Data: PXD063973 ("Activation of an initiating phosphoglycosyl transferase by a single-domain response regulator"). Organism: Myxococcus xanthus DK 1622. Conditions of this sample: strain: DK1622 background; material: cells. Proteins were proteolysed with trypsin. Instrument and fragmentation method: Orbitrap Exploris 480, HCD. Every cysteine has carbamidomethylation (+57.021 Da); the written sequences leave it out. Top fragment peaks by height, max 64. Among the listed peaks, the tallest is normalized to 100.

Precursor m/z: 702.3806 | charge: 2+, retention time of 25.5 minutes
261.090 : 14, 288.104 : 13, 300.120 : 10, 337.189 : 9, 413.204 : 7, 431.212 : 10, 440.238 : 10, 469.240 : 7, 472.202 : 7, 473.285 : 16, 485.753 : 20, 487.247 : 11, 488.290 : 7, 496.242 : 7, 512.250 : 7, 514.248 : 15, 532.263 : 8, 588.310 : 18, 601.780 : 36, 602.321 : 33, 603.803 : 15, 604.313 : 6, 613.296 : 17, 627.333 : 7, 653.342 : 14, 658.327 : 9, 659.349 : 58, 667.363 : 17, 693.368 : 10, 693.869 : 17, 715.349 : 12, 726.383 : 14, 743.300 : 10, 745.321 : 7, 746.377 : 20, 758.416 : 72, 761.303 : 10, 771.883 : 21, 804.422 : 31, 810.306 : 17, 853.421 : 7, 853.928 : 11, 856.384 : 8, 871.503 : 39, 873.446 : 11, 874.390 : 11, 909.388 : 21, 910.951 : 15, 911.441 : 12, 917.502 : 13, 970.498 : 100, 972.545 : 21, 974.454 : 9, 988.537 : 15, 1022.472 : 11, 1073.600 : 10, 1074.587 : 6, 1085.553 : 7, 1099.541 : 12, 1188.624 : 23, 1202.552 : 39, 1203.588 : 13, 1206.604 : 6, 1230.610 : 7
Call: SISQAIHNLGAHR
Chance of being right: 99%
Other candidates: none
Mods: none | Formula: C59H98N22O18 | Calculated monoisotopic mass: 1402.7429 Da | Mass error: +2.6 ppm | Bond coverage: 6 of 12 | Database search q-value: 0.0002 | Protein match: adenosine deaminase (add, Q1DC52) | Cleavage: one end was not made by the enzyme | Residues the ladder does not order: S1-I2, S3-Q4, N8-L9, G10-R13
Fragment annotation:
440.24 y4
667.36 y6
804.42 y7
917.50 y8
988.54 y9
602.32 y11++
487.25 b5
469.24 b5-H2O
1074.59 b11-H2O
693.37 precursor-H2O++
693.87 precursor-NH3++